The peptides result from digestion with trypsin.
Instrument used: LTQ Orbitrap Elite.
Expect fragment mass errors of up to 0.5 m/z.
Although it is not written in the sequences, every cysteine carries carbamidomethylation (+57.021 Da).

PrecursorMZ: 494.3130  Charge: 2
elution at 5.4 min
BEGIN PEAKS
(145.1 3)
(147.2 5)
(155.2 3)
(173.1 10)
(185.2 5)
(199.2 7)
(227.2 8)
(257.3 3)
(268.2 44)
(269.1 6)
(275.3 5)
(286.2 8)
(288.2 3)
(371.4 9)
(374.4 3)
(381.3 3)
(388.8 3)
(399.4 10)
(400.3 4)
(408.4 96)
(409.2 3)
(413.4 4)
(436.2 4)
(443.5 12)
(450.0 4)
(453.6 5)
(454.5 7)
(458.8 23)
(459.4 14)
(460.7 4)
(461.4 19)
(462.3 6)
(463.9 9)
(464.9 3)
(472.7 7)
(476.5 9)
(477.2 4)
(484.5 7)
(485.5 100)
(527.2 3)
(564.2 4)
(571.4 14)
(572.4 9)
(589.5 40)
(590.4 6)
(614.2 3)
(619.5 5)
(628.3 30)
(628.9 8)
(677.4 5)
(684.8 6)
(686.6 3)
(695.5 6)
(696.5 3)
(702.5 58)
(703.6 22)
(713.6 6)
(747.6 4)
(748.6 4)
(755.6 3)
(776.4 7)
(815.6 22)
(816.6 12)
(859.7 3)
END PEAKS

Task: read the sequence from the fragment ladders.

The 2+ precursor at m/z 494.3130 corresponds to a neutral mass of 986.611 Da.

Here is the y series, read from the C-terminus and starting from water plus a proton (19.018):
y1 147.2: +128.2 = K/Q
y2 275.3: +128.1 = K/Q
y3 374.4: +99.1 = V
y4 461.4: +87.0 = S
y5 589.5: +128.1 = K/Q
y6 702.5: +113.0 = L/I
y7 815.6: +113.1 = L/I
MH+ minus the last y ion: 172.0 = a gap consistent with A + T, or D + G

b-ion series, N-terminus onward, starting at 1.007 (a proton):
b2 173.1: +172.1 = a gap consistent with A + T, or D + G
b3 286.2: +113.1 = L/I
b4 399.4: +113.2 = L/I
b 713.6: +314.2 = a gap consistent with K/Q + W
Subtracting water and the last b ion from MH+: 256.0 = a mass that would fit K/Q + K/Q

Sequence with mass gaps: {172.1}LL(K/Q)SV(K/Q)(K/Q). Mass does not tell L from I, so L stands for either.

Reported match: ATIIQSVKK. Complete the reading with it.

172.1 Da is AT, whose residues add up to 172.085.
Total: 986.612 Da calculated, 986.611 Da from the precursor.

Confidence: 99%
Ion assignments:
| m/z | ion |
|---|---|
| 145.1 | a2 |
| 147.2 | y1 |
| 155.2 | b2-H2O |
| 173.1 | b2 |
| 257.3 | y2-H2O |
| 268.2 | b3-H2O |
| 275.3 | y2 |
| 286.2 | b3 |
| 374.4 | y3 |
| 381.3 | b4-H2O |
| 399.4 | b4 |
| 400.3 | b4 M+1 |
| 408.4 | y7(2+) |
| 458.8 | y8(2+) |
| 461.4 | y4 |
| 462.3 | y4 M+1 |
| 485.5 | precursor-H2O(2+) |
| 571.4 | y5-H2O |
| 589.5 | y5 |
| 590.4 | y5 M+1 |
| 695.5 | b7-H2O |
| 702.5 | y6 |
| 703.6 | y6 M+1 |
| 713.6 | b7 |
| 815.6 | y7 |
| 816.6 | y7 M+1 |